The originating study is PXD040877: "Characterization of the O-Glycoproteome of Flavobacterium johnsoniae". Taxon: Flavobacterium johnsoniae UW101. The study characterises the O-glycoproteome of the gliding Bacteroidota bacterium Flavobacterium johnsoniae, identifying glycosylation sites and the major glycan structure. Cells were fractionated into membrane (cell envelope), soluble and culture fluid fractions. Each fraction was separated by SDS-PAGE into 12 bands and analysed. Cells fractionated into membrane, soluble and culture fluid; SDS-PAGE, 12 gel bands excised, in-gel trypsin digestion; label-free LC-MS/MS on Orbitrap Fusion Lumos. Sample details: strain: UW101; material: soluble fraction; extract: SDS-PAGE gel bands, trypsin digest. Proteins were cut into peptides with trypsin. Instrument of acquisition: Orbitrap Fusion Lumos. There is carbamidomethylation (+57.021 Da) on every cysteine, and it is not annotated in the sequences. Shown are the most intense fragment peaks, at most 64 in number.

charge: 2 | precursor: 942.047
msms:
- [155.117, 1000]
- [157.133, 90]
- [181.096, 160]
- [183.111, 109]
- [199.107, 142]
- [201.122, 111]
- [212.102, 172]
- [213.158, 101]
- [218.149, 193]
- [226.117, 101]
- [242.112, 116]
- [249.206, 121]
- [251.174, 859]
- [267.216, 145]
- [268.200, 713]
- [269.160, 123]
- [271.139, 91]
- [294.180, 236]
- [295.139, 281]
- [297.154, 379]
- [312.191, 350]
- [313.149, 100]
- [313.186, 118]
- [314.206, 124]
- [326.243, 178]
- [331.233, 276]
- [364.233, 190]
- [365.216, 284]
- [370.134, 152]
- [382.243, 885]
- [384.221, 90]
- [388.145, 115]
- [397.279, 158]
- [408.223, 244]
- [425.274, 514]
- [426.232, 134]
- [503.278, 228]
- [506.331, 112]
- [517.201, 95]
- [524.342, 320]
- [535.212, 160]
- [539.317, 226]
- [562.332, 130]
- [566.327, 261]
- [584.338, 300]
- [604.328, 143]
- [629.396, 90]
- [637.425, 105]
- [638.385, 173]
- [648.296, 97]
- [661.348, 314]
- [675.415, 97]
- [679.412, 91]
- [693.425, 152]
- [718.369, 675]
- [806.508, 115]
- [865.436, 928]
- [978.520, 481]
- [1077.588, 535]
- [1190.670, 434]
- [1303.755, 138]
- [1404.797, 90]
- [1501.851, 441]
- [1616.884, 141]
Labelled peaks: internal PT-H2O at 181.096 | internal PT at 199.107 | y2-NH3 at 201.122 | internal NP at 212.102 | internal IV at 213.158 | y2 at 218.149 | b2-NH3 at 251.174 | b2 at 268.200 | internal PTI-H2O at 294.180 | internal NPT-H2O at 295.139 | internal PTI at 312.191 | internal NPT at 313.149 | y3-NH3 at 314.206 | internal IIV at 326.243 | y3 at 331.233 | b3-H2O at 364.233 | b3-NH3 at 365.216 | b3 at 382.243 | internal PTII at 425.274 | internal NPTI at 426.232 | y5 at 503.278 | internal PTIIV at 524.342 | b5-H2O at 562.332 | y6 at 604.328 | internal PTIIVI at 637.425 | y7 at 661.348 | b6-H2O at 675.415 | b6 at 693.425 | y8 at 718.369 | b7 at 806.508 | y9 at 865.436 | y10 at 978.520 | y11 at 1077.588 | y12 at 1190.670 | y13 at 1303.755 | y14 at 1404.797 | y15 at 1501.851
Putative IDs:
* [Delta:H(2)C(2)]-LKNPTIIVIFGGTGDLAK - 0.35
Precursor neutral mass: 1882.079 Da